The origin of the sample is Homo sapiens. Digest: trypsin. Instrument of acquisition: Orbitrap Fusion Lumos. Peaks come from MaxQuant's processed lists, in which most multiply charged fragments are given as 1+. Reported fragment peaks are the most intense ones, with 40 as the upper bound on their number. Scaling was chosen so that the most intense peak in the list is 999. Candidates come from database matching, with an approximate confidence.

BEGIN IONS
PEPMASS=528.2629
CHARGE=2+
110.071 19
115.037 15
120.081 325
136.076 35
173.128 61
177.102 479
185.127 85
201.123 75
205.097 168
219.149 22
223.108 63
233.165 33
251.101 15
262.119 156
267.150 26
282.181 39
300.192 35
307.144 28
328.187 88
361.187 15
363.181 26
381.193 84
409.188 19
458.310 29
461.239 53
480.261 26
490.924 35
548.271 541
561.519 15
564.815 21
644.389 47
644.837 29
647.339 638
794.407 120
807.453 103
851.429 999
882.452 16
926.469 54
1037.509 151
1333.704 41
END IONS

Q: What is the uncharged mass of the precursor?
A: From (m/z − 1.00728) × 2 we get 1054.511 Da.

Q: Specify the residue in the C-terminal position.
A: It is arginine (R).

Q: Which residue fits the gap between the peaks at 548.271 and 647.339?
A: The gap comes to 99.068. The residue that fits is valine (V), residue mass 99.068.

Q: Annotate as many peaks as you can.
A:
y1+ 185.127
y3+ 461.239
y4+ 548.271
y5+ 647.339
y6+ 794.407
y7+ 851.429
b2+ 205.097
b3+ 262.119
b4+ 409.188
a2+ 177.102
a4+ 381.193
imm F 120.081

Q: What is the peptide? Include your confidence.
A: GFGFVSFER[+10.0083]
P(correct): 99%
Other possibilities: n/a

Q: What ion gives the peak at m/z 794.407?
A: The peak at m/z 794.407 is y6+: the last 6 residues (FVSFER), charge 1+.

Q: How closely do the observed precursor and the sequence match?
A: The mass error is +0.1 ppm, as the calculated m/z is 528.2629.

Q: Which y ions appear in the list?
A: y1, y3, y4, y5, y6 and y7.

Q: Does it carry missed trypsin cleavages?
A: There are none.